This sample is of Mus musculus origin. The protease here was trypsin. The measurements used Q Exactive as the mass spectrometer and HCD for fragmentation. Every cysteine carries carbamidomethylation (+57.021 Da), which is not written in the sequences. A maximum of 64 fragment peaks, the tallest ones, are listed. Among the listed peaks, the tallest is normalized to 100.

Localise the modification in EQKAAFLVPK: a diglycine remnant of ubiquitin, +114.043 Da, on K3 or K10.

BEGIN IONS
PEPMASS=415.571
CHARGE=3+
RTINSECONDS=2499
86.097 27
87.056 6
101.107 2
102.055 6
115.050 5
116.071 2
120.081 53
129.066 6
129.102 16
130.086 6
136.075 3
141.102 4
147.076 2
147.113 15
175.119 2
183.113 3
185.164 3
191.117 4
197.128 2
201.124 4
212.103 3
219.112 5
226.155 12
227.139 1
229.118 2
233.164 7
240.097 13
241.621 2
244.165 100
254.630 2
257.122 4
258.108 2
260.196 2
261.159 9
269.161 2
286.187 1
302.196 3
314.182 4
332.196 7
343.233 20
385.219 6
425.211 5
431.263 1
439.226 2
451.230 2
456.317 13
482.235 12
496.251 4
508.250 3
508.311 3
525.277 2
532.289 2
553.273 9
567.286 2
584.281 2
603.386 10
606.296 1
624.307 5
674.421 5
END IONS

It is K3, and not K10, that fits y1 at 147.113, y2 at 244.165 and y3 at 343.233. The site is K3: EQK[GG]AAFLVPK.

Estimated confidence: 0.99
Peak identities:
- 86.097: imm. L/I
- 101.107: imm. K
- 102.055: a1
- 120.081: imm. F
- 129.102: y1-18
- 130.086: y1-17
- 147.113: y1
- 191.117: internal AF-28
- 197.128: internal VP
- 219.112: internal AF
- 226.155: y2-18
- 227.139: y2-17
- 233.164: internal FL-28
- 240.097: b2-18
- 241.621: b3-18(2+)
- 244.165: y2
- 258.108: b2
- 261.159: internal FL
- 286.187: internal K[GG]A-28
- 302.196: y5(2+)
- 314.182: internal K[GG]A
- 332.196: internal AFL
- 343.233: y3
- 385.219: internal K[GG]AA
- 431.263: internal AFLV
- 456.317: y4
- 482.235: b3-18
- 532.289: internal K[GG]AAF
- 553.273: b4-18
- 603.386: y5
- 624.307: b5-18
- 674.421: y6